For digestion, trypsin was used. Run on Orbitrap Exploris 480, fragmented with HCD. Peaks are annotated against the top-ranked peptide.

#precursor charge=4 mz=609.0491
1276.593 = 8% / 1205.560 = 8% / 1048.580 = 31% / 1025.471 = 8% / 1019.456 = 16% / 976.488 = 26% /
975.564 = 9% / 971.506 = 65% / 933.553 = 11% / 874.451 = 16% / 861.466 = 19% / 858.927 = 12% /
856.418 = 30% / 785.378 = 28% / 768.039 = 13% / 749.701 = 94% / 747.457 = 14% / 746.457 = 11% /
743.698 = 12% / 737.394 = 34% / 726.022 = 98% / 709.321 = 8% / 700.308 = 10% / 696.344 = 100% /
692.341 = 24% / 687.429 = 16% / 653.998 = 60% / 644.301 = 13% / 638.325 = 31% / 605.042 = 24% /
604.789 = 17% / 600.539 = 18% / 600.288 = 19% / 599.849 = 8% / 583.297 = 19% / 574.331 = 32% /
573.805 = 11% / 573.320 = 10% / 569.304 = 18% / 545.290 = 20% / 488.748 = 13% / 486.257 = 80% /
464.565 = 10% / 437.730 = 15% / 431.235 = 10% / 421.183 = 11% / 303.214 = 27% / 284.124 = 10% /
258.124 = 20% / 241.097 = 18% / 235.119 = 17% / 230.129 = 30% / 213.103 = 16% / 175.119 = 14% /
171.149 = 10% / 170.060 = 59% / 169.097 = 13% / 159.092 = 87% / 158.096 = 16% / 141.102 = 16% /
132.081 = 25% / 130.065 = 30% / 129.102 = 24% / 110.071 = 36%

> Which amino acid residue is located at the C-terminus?
R, that is, arginine.

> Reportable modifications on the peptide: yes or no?
No reportable modification.

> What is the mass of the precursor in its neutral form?
(m/z − 1.00728) × 4 = 2432.167 Da.

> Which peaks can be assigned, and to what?
175.119 (y(1)) | 638.325 (y(5)) | 737.394 (y(6)) | 874.451 (y(7)) | 437.730 (y(7)^2) | 971.506 (y(8)) | 486.257 (y(8)^2) | 583.297 (y(10)^2) | 696.344 (y(12)^2) | 464.565 (y(12)^3) | 858.927 (y(15)^2) | 653.998 (y(17)^3) | 692.341 (y(18)^3) | 726.022 (y(19)^3) | 749.701 (y(20)^3) | 258.124 (b(2)) | 700.308 (b(6)-NH3) | 1025.471 (b(9)-NH3) | 230.129 (a(2)) | 604.789 (parent-NH3^4) | 235.119 (int. HP) | 284.124 (int. PEG) | 421.183 (int. PEGH) | 110.071 (imm H) | 159.092 (imm W) | 605.042 (parent-NH3^4+i)

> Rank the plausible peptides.
WATDSRPIDPEGHPHVTQFSR
How sure: 99%

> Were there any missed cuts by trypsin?
Zero missed sites.

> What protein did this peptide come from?
Queuine tRNA-ribosyltransferase (tgt, B2UMR2), residues 298 to 318.

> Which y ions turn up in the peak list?
y1, y5, y6, y7, y8, y10, y12, y15, y17, y18, y19 and y20.